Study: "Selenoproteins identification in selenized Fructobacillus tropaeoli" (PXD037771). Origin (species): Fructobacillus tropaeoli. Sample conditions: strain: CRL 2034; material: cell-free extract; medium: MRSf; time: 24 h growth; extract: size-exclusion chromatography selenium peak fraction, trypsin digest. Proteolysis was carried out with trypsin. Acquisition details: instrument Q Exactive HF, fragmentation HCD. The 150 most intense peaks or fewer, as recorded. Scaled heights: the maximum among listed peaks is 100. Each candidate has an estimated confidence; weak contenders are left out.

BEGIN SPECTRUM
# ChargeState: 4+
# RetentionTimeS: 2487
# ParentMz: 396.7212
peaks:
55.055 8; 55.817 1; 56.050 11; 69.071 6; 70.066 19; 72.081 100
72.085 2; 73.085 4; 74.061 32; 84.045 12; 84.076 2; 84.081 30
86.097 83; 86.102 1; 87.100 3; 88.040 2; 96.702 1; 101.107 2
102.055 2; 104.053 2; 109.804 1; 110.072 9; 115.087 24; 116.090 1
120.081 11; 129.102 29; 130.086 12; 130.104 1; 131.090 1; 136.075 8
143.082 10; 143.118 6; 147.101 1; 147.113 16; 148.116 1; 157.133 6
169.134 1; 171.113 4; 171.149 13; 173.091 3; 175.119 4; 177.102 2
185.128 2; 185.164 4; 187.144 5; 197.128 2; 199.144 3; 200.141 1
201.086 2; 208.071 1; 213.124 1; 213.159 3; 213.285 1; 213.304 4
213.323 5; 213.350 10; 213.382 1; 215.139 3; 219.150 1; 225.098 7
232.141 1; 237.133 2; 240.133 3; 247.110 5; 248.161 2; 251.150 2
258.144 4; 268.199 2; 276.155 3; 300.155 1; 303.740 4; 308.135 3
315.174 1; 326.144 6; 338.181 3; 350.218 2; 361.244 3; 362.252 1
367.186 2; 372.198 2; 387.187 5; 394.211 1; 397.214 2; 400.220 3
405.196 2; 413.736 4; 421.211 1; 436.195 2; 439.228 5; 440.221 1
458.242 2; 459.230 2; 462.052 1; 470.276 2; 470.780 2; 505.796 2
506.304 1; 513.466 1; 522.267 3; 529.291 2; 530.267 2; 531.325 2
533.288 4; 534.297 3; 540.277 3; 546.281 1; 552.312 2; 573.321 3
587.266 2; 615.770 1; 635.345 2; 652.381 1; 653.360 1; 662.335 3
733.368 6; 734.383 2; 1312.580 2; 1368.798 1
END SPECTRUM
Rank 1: TSHITIVVAEKEEK, 0.99
Mods: none
Precursor mass error: -0.6 ppm
Matched intensity: 66%
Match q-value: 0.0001
Observed mass: 1582.856 Da
Order not shown by the fragments: T1-H3
Peak identities:
ion	m/z
imm(V)	72.081
imm(V)+i	73.085
y1²⁺	74.061
imm(E-H2O)	84.045
imm(K-NH3)	84.081
imm(L/I)	86.097
imm(L/I)+i	87.100
imm(K)	101.107
imm(E)	102.055
imm(H)	110.072
y1-H2O	129.102
y1-NH3	130.086
y1-H2O+i	130.104
y1-NH3+i	131.090
int. VA-CO	143.118
y1	147.113
y1+i	148.116
int. VA	171.113
int. VV-CO	171.149
int. AE-CO	173.091
int. IV-CO	185.164
int. IT-CO	187.144
int. IT-H2O	197.128
int. VV	199.144
int. AE	201.086
int. IV	213.159
int. IT	215.139
int. SH	225.098
int. HI	251.150
y2-H2O	258.144
y2	276.155
int. VAE	300.155
b3-H2O	308.135
b3	326.144
int. SHI	338.181
y6²⁺	367.186
y3-H2O	387.187
y3	405.196
b4-H2O	421.211
b4	439.228
b5-H2O	522.267
y4	533.288
b5	540.277
y10²⁺	573.321
b6-H2O	635.345
b6	653.360
y5	662.335
y6	733.368